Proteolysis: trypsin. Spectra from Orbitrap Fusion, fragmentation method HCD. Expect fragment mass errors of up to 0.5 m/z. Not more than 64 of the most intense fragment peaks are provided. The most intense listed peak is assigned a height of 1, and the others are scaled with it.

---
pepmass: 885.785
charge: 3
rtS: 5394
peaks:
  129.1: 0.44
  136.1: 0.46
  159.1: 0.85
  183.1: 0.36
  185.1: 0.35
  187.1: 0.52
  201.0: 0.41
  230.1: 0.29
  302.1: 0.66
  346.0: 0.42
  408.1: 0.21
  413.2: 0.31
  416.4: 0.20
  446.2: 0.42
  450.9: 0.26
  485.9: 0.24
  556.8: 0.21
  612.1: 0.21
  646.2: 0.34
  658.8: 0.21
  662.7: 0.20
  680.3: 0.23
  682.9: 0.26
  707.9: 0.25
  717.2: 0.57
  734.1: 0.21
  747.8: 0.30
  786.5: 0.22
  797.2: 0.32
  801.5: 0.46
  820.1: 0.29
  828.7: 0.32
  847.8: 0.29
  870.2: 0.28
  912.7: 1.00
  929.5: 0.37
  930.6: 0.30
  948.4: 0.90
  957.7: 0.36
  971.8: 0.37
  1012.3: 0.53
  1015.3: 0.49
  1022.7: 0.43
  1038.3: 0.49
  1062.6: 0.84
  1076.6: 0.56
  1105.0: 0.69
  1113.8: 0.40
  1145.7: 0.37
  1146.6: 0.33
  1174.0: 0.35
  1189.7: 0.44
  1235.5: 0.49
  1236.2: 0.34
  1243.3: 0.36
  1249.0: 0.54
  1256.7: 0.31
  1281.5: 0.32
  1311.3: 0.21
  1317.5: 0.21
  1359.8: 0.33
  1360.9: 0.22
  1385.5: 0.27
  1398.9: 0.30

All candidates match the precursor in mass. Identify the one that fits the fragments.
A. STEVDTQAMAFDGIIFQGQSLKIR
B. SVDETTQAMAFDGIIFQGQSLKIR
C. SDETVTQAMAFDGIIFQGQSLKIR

Answer: B, SVDETTQAMAFDGIIFQGQSLKIR.

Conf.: 99%
Fragment annotation: y16++ 912.7, y17++ 948.4, a2 159.1, y19++ 1062.6, b3 302.1, y9 1076.6, y18++ 1012.3, b2 187.1, y22++ 1235.5, y7 801.5, y10 1189.7, y8 929.5, y12 1359.8, y12++ 680.3, y12 M+1 1360.9, b14++ 734.1, y3 416.4